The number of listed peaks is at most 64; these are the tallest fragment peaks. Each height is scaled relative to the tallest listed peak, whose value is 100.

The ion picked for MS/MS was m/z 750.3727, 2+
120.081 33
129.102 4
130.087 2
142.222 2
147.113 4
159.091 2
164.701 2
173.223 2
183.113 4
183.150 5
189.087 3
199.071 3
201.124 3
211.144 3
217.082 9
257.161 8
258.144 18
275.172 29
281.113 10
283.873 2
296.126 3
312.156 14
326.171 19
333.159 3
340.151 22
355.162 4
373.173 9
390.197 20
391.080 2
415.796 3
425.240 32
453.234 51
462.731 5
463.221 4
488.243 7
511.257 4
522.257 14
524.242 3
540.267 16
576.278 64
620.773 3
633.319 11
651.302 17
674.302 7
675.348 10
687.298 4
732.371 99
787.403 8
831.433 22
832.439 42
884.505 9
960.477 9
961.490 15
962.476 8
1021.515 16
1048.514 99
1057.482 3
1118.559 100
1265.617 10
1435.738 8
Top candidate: [-17.0265]-QDLLSEVGVWDQK
Match confidence: 99%
Molecular formula: C67H102N16O23 | Precursor error: +0.3 ppm | Explained intensity: 52% | From protein: Small ribosomal subunit protein mS31 (LOC113501796, A0A7E5WDV3) | Location: 344-356 | Residues whose order the peaks leave open: Q1-L3
Fragment annotation: 147.113 (y1), 275.172 (y2), 390.197 (y3), 576.278 (y4), 675.348 (y5), 732.371 (y6), 831.433 (y7), 960.477 (y8), 340.151 (b3), 453.234 (b4), 540.267 (b5), 129.102 (y1-H2O), 130.087 (y1-NH3), 257.161 (y2-H2O), 258.144 (y2-NH3), 373.173 (y3-NH3), 522.257 (b5-H2O), 651.302 (b6-H2O), 199.071 (a2), 312.156 (a3), 425.240 (a4), 183.113 (int(LS-H2O)), 189.087 (int(SE-CO)), 201.124 (int(LS)), 217.082 (int(SE)), 159.091 (immonium W)

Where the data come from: The study covers Spodoptera frugiperda and Trichoplusia ni. Sample conditions: strain: High Five; material: cells; extract: tryptic peptides, high pH reversed-phase prefractionated; method: MaxQuant Andromeda peak list, HCD FTMS. Proteolytic enzyme: trypsin. Note that fragments of known charge are reported as if singly charged.